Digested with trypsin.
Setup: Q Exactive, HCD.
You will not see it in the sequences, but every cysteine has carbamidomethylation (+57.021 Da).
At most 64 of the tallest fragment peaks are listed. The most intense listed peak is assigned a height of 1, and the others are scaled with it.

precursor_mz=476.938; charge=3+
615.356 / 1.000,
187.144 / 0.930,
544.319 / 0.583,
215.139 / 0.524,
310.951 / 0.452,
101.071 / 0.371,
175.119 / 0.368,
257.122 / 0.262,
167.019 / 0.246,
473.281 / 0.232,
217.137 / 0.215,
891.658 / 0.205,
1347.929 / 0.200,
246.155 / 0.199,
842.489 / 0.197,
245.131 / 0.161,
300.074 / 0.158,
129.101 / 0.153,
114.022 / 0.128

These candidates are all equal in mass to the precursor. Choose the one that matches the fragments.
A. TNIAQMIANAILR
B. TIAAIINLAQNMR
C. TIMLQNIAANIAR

TIMLQNIAANIAR (C).

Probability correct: 99%
Annotation:
* 101.071 = imm(Q)
* 175.119 = y1+
* 187.144 = a2+
* 215.139 = b2+
* 217.137 = int IM-CO
* 245.131 = int IM
* 246.155 = y2+
* 257.122 = int AAN
* 473.281 = y4+
* 544.319 = y5+
* 615.356 = y6+
* 842.489 = y8+